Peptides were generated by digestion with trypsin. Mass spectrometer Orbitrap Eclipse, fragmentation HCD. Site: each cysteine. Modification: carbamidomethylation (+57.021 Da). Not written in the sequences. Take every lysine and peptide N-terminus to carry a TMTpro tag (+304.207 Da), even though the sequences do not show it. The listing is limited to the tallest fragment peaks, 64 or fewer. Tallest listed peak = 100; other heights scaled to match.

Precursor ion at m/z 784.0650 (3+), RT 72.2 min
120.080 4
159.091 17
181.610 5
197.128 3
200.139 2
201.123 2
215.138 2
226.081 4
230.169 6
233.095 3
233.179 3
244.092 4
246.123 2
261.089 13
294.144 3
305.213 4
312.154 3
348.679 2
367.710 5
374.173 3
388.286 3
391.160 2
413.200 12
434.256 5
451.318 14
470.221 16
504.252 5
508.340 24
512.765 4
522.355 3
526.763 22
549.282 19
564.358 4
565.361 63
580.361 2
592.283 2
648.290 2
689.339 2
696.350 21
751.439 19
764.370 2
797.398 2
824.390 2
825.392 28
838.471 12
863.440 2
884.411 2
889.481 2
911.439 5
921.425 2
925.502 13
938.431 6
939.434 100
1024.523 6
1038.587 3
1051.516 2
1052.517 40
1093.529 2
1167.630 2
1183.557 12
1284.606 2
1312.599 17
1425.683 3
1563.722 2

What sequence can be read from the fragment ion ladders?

The precursor at m/z 784.0650 with charge 3+ has a neutral mass of 2349.173 Da.

y series | from C-terminus | start H2O + H+ (19.018):
y1 451.318: +432.300 = K(+304.21)
y2 508.340: +57.022 = G
y3 565.361: +57.021 = G
y4 751.439: +186.078 = W
y5 838.471: +87.032 = S
y6 925.502: +87.031 = S
y7 1038.587: +113.085 = L/I
y8 1167.630: +129.043 = E
Whole peptide (MH+) minus the last y ion: 1182.55 = a gap of unknown composition

Take a proton (1.007) as the start and read the b series from the N-terminus:
b1 434.256: +433.249 = E with the terminal +304.21
b2 549.282: +115.026 = D
b3 696.350: +147.068 = F
b4 825.392: +129.042 = E
b5 939.434: +114.042 = N
b6 1052.517: +113.083 = L/I
b7 1183.557: +131.040 = M
b8 1312.599: +129.042 = E
b9 1425.683: +113.084 = L/I

The peptide EDFENIMEISSWGGK is the match, with a theoretical mass of 2349.181 Da. The ladders do not distinguish L from I.

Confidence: 99%
Ions assigned: {"120.080": "imm. F", "159.091": "imm. W", "201.123": "int. IS", "226.081": "int. EN-H2O", "233.095": "int. ME-CO", "244.092": "int. EN", "261.089": "int. ME", "305.213": "tag ion", "367.710": "y4-NH3 2+", "374.173": "int. IME", "391.160": "int. FEN", "434.256": "b1", "451.318": "y1", "508.340": "y2", "549.282": "b2", "565.361": "y3", "696.350": "b3", "751.439": "y4", "797.398": "a4", "825.392": "b4", "838.471": "y5", "911.439": "a5", "921.425": "b5-H2O", "925.502": "y6", "939.434": "b5", "1024.523": "a6", "1038.587": "y7", "1052.517": "b6", "1167.630": "y8", "1183.557": "b7", "1284.606": "a8", "1312.599": "b8", "1425.683": "b9"}